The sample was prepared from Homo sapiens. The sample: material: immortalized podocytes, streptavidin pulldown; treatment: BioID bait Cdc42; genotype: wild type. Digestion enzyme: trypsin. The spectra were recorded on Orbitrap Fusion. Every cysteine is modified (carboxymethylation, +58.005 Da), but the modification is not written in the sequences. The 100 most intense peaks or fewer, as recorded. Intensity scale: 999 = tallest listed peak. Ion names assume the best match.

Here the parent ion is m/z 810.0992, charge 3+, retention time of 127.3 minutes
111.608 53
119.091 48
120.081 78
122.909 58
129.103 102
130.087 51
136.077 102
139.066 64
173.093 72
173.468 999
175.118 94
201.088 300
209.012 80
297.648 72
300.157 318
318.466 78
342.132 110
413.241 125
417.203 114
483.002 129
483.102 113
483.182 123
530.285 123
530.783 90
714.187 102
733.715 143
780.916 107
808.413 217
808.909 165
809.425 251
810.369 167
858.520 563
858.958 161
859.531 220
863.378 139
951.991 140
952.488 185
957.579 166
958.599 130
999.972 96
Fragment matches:
y7	858.520
y8 +V	957.579
y14^2	808.413
y17^2 +STV	951.991
b2 +AE	201.088
b3 +V	300.157
b4 +L	413.241
y1-18	129.103
y1-17	130.087
a2	173.093
PED internal	342.132
imm. F	120.081
y14^2+i	808.909
y7+i	859.531
y17^2+i	952.488
Proposed peptide: AEVLISTVGPEDCVVPFLTRPK
Confidence: good
Modified residues: only the fixed ones
Formula: C109H178N26O34S
Cleavages seen: 7 of 21
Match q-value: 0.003